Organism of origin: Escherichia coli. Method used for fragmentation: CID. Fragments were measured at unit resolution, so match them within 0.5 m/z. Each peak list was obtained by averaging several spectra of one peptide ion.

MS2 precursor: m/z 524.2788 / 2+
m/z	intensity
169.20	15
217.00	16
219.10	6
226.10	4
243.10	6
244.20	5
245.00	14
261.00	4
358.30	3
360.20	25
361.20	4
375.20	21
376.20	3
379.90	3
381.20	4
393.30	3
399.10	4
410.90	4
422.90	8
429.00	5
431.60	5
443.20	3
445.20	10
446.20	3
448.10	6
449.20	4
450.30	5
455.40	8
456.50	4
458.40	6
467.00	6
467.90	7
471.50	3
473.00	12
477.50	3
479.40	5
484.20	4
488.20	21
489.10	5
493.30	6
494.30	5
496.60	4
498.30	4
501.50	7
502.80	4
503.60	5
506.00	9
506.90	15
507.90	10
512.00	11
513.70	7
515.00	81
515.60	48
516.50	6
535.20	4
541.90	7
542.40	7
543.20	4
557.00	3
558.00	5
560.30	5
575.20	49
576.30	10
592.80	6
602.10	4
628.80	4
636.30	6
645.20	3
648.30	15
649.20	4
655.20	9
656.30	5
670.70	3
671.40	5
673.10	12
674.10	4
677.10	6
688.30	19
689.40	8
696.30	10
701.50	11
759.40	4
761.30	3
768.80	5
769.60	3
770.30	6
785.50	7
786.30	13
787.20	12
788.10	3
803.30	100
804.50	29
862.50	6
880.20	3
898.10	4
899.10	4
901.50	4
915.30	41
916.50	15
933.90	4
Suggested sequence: LMDLSINKN
Confidence in the match: very high
Also possible: none
Mods: none | Elemental formula: C44H78N12O15S | Monoisotopic mass: 1046.5430 Da | Intensity explained: 49% | Bonds covered: 7 of 8
Fragment annotation: y2 at 261.00 | y3 at 375.20 | y4 at 488.20 | y5 at 575.20 | y6 at 688.30 | y7 at 803.30 | b2 at 245.00 | b3 at 360.20 | b4 at 473.00 | b5 at 560.30 | b6 at 673.10 | b8 at 915.30 | y7-NH3 at 786.30 | b6-H2O at 655.20 | b7-NH3 at 770.30 | a2 at 217.00 | precursor-H2O²⁺ at 515.00 | b3 isotope at 361.20 | y3 isotope at 376.20 | y4 isotope at 489.10 | y5 isotope at 576.30 | b6-H2O isotope at 656.30 | b6 isotope at 674.10 | y6 isotope at 689.40